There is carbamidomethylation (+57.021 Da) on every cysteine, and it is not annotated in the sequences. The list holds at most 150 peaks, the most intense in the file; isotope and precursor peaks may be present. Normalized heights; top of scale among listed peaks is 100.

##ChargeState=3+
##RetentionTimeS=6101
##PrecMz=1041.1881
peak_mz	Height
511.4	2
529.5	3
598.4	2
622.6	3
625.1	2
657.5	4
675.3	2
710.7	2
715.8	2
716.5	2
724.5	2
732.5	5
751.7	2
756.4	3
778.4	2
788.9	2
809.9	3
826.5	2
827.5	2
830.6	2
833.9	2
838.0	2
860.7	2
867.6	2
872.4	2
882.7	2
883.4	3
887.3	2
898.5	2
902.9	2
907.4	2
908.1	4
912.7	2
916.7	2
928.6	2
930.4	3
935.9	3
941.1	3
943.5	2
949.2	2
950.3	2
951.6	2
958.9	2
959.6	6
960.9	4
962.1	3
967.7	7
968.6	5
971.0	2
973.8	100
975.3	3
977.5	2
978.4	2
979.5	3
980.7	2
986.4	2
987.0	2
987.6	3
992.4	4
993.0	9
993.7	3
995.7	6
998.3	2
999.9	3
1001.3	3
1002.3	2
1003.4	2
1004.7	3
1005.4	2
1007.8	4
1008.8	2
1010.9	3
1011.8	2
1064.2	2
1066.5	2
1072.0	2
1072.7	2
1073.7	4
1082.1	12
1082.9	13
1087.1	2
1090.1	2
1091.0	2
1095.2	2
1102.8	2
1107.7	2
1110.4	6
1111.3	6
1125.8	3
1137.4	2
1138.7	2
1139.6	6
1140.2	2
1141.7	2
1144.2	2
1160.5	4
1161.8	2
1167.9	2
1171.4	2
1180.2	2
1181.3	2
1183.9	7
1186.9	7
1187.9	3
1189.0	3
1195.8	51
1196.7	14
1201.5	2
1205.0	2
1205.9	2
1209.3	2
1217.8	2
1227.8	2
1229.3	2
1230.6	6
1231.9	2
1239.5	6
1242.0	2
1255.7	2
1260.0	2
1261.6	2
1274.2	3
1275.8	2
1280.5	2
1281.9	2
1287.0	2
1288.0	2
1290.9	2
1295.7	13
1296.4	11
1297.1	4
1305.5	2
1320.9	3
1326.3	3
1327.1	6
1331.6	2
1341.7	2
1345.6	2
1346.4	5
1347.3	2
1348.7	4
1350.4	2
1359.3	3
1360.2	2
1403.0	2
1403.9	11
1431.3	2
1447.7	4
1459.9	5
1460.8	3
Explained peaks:
m/z 959.6: y11
m/z 907.4: b7
m/z 1348.7: b11
m/z 1082.1: b19 2+
m/z 1195.8: b22 2+ +GGI
m/z 1295.7: b24 2+ +SI
m/z 973.8: b27 3+ +TNI
Proposed peptides: {"DNFKCIENNNVVINSAKAMGGISITNIGAG": 0.99}
Monoisotopic mass: 3120.5332 Da
Mass error: +3.0 ppm
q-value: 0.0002
Neutral mass: 3120.542 Da

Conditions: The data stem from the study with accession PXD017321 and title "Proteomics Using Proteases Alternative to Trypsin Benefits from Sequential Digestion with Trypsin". Taxon: Schizosaccharomyces pombe OY26. The sample: strain: oy26; material: whole cell lysate; extract: in-gel digest with AspN. Protein cleavage by Asp-N. For these measurements the instrument was LTQ Orbitrap Elite and fragmentation was done by CID. MS2 resolution: low (0.5 m/z tolerance).